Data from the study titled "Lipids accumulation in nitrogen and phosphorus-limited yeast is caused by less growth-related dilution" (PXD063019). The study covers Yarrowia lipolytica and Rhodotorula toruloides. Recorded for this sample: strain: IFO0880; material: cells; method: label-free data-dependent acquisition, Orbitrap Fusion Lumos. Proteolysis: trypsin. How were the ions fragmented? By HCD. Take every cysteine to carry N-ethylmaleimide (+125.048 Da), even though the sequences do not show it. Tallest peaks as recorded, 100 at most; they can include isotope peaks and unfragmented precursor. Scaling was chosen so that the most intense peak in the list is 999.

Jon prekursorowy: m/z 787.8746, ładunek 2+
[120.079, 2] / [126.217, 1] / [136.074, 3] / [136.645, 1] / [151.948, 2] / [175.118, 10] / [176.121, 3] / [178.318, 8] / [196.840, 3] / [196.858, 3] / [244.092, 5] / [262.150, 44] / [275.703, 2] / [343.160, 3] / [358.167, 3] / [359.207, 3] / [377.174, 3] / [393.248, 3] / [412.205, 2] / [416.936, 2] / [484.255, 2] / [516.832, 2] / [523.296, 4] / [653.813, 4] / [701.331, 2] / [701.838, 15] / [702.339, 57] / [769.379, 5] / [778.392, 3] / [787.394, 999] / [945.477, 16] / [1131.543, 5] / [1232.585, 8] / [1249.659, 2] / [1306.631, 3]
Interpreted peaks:
120.079 imm F
175.118 y1
176.121 y1 13C
244.092 b2
262.150 y2
343.160 b3
359.207 y3
945.477 y9
1131.543 y11
1232.585 y12
Candidates, best first: {"NEVTGEPGIGFDPSR": "99%"}
PTMs: none; Chemical formula: C67H103N19O25; Intensity explained: 8%; Cleavages seen: 7 of 14; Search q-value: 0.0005; Protein: Uncharacterized protein (FGENESH: predicted gene_2.80, A0A0K3C961); Position in protein: 32-46; Species: Rhodotorula toruloides; Residues whose order the peaks leave open: N1-E2, G5-E6, P7-D12